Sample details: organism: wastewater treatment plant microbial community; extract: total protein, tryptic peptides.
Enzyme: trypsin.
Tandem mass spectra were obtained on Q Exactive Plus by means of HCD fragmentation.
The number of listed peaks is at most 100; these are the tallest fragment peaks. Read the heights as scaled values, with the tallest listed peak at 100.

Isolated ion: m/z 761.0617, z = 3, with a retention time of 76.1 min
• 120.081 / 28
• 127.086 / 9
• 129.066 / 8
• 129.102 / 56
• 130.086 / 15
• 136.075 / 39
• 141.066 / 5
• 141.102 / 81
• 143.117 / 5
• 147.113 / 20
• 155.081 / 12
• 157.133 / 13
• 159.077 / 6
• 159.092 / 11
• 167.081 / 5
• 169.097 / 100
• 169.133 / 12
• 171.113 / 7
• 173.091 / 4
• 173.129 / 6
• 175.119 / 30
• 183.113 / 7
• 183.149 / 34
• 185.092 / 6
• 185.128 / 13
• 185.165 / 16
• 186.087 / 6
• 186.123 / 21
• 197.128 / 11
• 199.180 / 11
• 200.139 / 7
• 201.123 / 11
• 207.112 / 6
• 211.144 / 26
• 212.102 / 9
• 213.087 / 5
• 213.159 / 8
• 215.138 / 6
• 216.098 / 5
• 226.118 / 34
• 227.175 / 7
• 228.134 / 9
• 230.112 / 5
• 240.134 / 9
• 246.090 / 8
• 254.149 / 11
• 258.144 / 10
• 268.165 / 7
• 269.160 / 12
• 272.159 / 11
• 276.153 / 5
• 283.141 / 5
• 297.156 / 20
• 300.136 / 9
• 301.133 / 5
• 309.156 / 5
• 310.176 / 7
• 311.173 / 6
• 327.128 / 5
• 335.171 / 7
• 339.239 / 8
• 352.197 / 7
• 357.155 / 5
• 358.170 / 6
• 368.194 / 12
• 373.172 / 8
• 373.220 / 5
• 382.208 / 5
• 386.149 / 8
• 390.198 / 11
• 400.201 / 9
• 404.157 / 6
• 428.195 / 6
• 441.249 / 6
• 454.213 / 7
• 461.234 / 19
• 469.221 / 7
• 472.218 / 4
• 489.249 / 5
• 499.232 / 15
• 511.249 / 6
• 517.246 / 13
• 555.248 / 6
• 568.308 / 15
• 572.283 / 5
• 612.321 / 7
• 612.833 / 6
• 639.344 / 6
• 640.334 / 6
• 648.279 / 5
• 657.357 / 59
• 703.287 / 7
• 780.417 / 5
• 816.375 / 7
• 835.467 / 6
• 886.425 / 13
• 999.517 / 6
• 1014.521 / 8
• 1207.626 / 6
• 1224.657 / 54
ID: GAPAMGGMSALIPIKNDPVANEK
Reliability: 99%
Next best: none close
Modifications: none
Elemental formula: C98H165N27O31S2
Theoretical neutral mass: 2280.1606 Da
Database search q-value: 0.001
Source protein: Malate synthase (ACCUM_0476, A0A5S4EKE7)
Position in protein: 321-343
Observed mass: 2280.163 Da
Order not shown by the fragments: G1-A2, G6-I12, P13-I14, N16-D17, P18-V19
Peak labels:
129.07: b2
129.10: y1-18
130.09: y1-17
147.11: y1
226.12: b3
240.13: internal APA
246.09: internal MGG
254.15: internal SAL-18
258.14: y2-18
268.17: internal PVA
269.16: a4
272.16: internal SAL
276.15: y2
297.16: b4
300.14: internal PAM
327.13: internal NDP
339.24: internal PIK
358.17: internal KND
373.17: y3-17
382.21: internal PVAN
390.20: y3
400.20: a5
428.20: b5
461.23: y4
511.25: internal PVANE
568.31: internal PIKND
612.83: y11(2+)
639.34: y6-18
640.33: y6-17
657.36: y6
886.43: y8
1014.52: y9
1207.63: y11-17
1224.66: y11